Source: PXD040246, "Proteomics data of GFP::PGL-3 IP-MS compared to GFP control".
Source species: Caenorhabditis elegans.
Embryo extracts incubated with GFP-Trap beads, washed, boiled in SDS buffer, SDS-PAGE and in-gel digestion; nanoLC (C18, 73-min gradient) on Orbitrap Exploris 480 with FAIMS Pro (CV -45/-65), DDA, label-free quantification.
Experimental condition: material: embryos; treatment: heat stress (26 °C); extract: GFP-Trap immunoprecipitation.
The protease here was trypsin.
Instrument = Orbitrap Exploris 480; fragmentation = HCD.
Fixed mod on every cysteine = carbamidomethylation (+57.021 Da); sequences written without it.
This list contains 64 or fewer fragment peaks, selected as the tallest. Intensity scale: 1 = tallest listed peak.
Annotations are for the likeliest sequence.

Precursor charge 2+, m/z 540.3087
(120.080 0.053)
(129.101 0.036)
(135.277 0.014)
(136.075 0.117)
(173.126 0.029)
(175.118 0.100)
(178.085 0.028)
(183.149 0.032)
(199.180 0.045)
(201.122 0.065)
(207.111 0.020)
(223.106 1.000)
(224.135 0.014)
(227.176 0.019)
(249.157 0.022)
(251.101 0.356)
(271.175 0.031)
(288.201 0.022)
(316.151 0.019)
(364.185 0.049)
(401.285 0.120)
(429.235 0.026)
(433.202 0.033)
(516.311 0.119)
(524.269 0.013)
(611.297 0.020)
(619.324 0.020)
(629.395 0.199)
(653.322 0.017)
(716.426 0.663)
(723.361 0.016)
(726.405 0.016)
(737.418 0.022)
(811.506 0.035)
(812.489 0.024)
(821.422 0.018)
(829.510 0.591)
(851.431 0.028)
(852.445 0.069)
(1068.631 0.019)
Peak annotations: imm Y 136.075, int(LS-CO) 173.126, y1 175.118, int(IL-CO) 199.180, int(LS) 201.122, a2 223.106, int(IL) 227.176, b2 251.101, y2-NH3 271.175, y2 288.201, int(SLD) 316.151, b3 364.185, y3 401.285, int(LSLD) 429.235, b4-H2O 433.202, y4 516.311, y5 629.395, y6 716.426, y7-H2O 811.506, y7-NH3 812.489, y7 829.510
Matches:
1) SYLSLDILR (prob. 99%)
Mods: none
Formula: C49H82N12O15
Monoisotopic mass: 1078.6023 Da
Precursor mass error: +0.5 ppm
Intensity explained: 88%
Bonds covered: 7 of 8
Species: Caenorhabditis elegans
Precursor neutral mass: 1078.603 Da
Order not shown by the fragments: S1-Y2